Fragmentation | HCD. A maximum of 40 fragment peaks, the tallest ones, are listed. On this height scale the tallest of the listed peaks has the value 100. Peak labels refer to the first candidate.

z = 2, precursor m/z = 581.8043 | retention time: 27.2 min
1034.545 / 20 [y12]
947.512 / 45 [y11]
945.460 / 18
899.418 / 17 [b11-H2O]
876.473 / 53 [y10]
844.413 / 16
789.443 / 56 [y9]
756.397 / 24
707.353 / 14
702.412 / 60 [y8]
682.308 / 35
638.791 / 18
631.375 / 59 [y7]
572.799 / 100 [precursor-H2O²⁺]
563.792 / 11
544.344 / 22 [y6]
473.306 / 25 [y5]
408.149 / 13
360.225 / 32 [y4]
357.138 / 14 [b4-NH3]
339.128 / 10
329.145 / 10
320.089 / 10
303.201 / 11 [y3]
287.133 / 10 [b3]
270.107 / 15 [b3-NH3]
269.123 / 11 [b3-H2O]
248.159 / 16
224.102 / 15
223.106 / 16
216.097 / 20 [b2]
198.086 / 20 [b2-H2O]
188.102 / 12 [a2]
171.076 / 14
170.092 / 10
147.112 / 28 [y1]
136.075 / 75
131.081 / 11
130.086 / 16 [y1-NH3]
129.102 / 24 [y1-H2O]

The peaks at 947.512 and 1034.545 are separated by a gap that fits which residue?
Gap: 87.033 | Match: serine (S) | Residue mass: 87.032

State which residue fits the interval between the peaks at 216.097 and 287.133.
That is a gap of 71.036, so it matches alanine (A) (residue mass 71.037).

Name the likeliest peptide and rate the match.
QSASSASALGGVK
Match confidence: confident, 99%

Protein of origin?
Cathepsin D (CTSD, P07339), residues 161 to 173.

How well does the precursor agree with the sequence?
Computed m/z 581.8068, giving -4.2 ppm error.